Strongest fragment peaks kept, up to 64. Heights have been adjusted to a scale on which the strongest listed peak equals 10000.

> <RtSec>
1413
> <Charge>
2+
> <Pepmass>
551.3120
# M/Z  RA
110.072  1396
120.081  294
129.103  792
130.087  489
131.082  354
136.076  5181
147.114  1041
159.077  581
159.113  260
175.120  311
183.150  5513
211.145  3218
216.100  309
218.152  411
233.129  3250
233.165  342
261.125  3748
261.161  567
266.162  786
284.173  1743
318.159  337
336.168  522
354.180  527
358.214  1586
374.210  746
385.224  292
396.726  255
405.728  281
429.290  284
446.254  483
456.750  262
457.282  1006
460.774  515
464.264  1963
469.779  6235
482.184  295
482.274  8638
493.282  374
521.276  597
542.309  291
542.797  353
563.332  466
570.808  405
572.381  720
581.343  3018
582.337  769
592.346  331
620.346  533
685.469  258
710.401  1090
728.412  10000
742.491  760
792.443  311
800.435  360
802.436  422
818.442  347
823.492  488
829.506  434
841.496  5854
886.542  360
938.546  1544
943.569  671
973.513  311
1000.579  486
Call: YPIFVPTHK
Assignment confidence: firm, 99%
Mods: none
Molecular formula: C55H80N12O12
Monoisotopic mass: 1100.6019 Da
Share of listed intensity explained: 87%
Bonds covered: 8 of 8
Source protein: Uroporphyrinogen decarboxylase (GFC01_10595, A0A6N7IS02)
Protein positions: 240-248
Residues whose order the peaks leave open: none
Ion assignments: 110.072: imm(H), 120.081: imm(F), 129.103: y1-H2O, 130.087: y1-NH3, 136.076: imm(Y), 147.114: y1, 183.150: internal PI-CO, 211.145: internal PI, 233.129: a2, 233.165: internal IF-CO, 261.125: b2, 261.161: internal IF, 266.162: y2-H2O, 284.173: y2, 318.159: internal PTH-H2O, 336.168: internal PTH, 358.214: internal PIF, 374.210: b3, 385.224: y3, 457.282: internal PIFV, 460.774: y8-H2O^2, 464.264: y4-H2O, 469.779: y8^2, 482.274: y4, 493.282: a4, 521.276: b4, 542.309: precursor-H2O^2, 542.797: precursor-NH3^2, 563.332: y5-H2O, 581.343: y5, 620.346: b5, 710.401: y6-H2O, 728.412: y6, 800.435: b7-H2O, 818.442: b7, 823.492: y7-H2O, 841.496: y7, 938.546: y8

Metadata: Origin (species): Desulfofundulus sp. TPOSR. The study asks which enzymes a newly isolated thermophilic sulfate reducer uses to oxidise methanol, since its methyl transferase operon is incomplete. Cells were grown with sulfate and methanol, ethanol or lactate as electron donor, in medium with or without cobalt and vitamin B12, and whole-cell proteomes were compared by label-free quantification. The proteins underwent trypsin digestion. Run on Orbitrap Exploris 480, fragmented with HCD.